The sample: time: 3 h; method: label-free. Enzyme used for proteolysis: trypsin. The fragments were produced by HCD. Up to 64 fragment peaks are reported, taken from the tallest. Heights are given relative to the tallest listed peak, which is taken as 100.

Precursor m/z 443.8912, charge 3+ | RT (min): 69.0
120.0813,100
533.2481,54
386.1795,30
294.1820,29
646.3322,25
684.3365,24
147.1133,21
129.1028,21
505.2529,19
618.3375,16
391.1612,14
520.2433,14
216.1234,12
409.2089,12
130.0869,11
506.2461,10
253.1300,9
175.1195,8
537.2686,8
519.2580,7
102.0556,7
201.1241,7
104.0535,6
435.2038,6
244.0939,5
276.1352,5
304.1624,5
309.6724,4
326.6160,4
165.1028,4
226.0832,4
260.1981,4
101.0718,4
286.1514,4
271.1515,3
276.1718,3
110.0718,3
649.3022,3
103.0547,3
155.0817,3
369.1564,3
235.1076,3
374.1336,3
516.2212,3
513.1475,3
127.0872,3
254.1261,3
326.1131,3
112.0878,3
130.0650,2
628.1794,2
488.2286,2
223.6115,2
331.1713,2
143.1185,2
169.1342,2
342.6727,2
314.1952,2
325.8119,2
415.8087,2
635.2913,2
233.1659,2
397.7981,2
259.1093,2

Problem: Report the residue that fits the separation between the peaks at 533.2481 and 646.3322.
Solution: The distance between the peaks is 113.0841, which fits the residue mass of leucine or isoleucine (L/I), 113.0841.

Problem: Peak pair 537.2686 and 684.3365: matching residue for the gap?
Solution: It works out to 147.0679, which fits phenylalanine (F) (residue mass 147.0684).

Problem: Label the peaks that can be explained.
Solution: F immonium at 120.0813 | b4 at 533.2481 | b3 at 386.1795 | y2 at 294.1820 | b5 at 646.3322 | y5 at 684.3365 | y1 at 147.1133 | y1-H2O at 129.1028 | a4 at 505.2529 | a5 at 618.3375 | int. FQD at 391.1612 | y4-NH3 at 520.2433 | y3 at 409.2089 | y1-NH3 at 130.0869 | y4 at 537.2686 | y4-H2O at 519.2580 | int. QD at 244.0939 | int. FQ at 276.1352 | Q immonium at 101.0718 | b2 at 271.1515 | y2-H2O at 276.1718 | b3-NH3 at 369.1564 | b4-NH3 at 516.2212 | b2-NH3 at 254.1261 | R-NH3 immonium at 112.0878 | y5++ at 342.6727

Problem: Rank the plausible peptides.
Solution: NRDFLFQDFK (very strong, 99%)

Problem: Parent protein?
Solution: Unconventional myosin-Ig (MYO1G, B0I1T2), residues 535 to 544.

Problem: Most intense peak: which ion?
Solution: That peak, m/z 120.0813, is F immonium: the immonium ion of phenylalanine.